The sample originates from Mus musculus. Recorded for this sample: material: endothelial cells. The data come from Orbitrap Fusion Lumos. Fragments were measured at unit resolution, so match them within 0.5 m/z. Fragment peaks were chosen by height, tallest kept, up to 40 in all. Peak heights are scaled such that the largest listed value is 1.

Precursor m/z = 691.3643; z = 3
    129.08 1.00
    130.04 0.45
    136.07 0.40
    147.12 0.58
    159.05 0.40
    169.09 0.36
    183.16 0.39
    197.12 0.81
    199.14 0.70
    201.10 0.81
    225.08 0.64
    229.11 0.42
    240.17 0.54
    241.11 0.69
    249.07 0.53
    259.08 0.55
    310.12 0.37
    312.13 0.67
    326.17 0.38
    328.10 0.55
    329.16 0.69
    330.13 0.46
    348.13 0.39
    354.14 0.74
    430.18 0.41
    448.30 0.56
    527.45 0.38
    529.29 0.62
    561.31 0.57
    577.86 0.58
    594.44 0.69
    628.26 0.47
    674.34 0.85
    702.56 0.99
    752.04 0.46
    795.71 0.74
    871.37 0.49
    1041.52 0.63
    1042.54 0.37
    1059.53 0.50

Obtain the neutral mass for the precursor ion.
In daltons, 2071.071, from (m/z − 1.00728) × 3.

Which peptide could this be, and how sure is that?
1. [Gln->pyro-Glu]-QLEESVSEKEQQLLSTLK (firm, 99%)

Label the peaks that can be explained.
129.08  y1-H2O
702.56  y12 2+
674.34  y6
197.12  a2
354.14  b3
795.71  y14 2+
594.44  y10 2+
225.08  b2
147.12  y1
561.31  y5
448.30  y4
1059.53  y9
752.04  y13 2+
326.17  a3